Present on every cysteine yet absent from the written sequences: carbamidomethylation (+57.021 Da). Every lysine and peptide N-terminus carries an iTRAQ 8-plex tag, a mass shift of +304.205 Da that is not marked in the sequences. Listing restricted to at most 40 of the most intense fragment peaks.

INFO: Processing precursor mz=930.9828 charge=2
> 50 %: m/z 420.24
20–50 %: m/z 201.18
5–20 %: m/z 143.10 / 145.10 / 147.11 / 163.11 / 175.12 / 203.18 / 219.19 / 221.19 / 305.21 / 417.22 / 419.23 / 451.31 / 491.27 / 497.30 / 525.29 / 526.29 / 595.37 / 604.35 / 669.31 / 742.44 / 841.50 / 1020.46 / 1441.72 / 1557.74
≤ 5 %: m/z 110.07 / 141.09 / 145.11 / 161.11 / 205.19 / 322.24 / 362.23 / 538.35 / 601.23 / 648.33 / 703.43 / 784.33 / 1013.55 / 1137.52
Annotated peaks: 451.31 [y1] | 538.35 [y2] | 595.37 [y3] | 742.44 [y4] | 841.50 [y5] | 1013.55 [y7] | 1441.72 [y11] | 420.24 [b1] | 648.33 [b3] | 1020.46 [b7] | 601.23 [internal PMAEGD] | 305.21 [tag ion]
First choice: DPMAEGDVFGSK
Assignment confidence: 0.99
Modified residues: only the fixed ones; Theoretical neutral mass: 1859.9549 Da; Precursor mass error: -2.1 ppm; Backbone bonds with an ion: 8 of 11; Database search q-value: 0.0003; Protein match: L-type lectin (C7M84_022924, A0A2D1UKD6); Location: 117-128; Species: Penaeus vannamei; Observed mass: 1859.951 Da; Order not fixed by the main ion series: P2-M3, A4-E5, G6-D7

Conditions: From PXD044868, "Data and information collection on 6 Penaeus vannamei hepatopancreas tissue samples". Species sampled: Penaeus vannamei. The sample: material: hepatopancreas; treatment: white spot syndrome virus infection; time: 12 h post infection. Proteolytic enzyme: trypsin. Tandem mass spectra were obtained on Q Exactive HF.